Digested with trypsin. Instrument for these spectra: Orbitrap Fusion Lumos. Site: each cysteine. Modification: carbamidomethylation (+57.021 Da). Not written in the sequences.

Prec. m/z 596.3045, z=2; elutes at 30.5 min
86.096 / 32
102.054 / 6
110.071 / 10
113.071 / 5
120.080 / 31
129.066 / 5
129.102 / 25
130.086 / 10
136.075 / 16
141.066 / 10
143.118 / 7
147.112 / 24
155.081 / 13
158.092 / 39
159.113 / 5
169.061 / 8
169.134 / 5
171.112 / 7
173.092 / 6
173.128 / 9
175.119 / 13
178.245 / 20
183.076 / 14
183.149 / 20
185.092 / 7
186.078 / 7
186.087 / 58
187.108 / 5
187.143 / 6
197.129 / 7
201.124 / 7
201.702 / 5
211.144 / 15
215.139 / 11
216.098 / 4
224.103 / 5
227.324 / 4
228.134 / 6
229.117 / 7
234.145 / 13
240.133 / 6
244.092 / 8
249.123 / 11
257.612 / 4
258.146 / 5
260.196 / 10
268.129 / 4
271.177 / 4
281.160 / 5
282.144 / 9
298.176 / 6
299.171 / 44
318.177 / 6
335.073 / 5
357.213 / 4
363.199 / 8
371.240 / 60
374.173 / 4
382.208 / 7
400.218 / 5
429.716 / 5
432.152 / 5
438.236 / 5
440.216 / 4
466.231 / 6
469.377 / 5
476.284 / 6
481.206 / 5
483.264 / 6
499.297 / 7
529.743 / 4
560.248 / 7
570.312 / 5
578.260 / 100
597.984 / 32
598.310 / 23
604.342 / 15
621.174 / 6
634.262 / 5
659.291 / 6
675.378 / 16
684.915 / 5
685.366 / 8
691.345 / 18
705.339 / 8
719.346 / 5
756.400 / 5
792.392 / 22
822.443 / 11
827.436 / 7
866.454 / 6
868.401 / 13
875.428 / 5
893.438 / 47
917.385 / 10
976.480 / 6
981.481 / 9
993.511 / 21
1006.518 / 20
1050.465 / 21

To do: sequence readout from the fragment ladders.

The precursor m/z of 596.3045 at charge 2+ translates to a neutral mass of 1190.594 Da.

The y ions, taken from the C-terminus, build up from water plus a proton (19.018):
y1 147.112: +128.094 = K
y ion 318.177: +171.065 = a gap consistent with G + N
y ion 481.206: +163.029 = M(+31.99)
y ion 578.260: +97.054 = P
y ion 691.345: +113.085 = L/I
y ion 792.392: +101.047 = T
y ion 893.438: +101.046 = T
y ion 1006.518: +113.080 = L/I
Last y ion to whole peptide (MH+): 185.08 = a gap consistent with A + N, or G + Q

b ladder, read from the N-terminal end, beginning with a proton (1.007):
b2 186.087: +185.080 = a gap consistent with A + N, or G + Q
b3 299.171: +113.084 = L/I
b4 400.218: +101.047 = T

That gives (185.080 Da)LTTLPM(diox)(171.065 Da)K; these steps do not settle the rest. L = Leu or Ile.

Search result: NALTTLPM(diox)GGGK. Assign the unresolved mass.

Gap 185.080 -> NA (185.080)
Gap 171.065 -> GGG (171.064)
Total: 1190.597 Da calculated, 1190.594 Da from the precursor.

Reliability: 90%
Matched peaks: 147.112 (y1+) | 318.177 (y4+) | 481.206 (y5+) | 578.260 (y6+) | 691.345 (y7+) | 792.392 (y8+) | 893.438 (y9+) | 1006.518 (y10+) | 186.087 (b2+) | 299.171 (b3+) | 400.218 (b4+) | 129.102 (y1-H2O+) | 130.086 (y1-NH3+) | 187.108 (y2-NH3+) | 875.428 (y9-H2O+) | 169.061 (b2-NH3+) | 281.160 (b3-H2O+) | 282.144 (b3-NH3+) | 382.208 (b4-H2O+) | 158.092 (a2+) | 271.177 (a3+) | 374.173 (internal LPM(diox)) | 432.152 (internal PM(diox)GGG) | 86.096 (L/I immonium)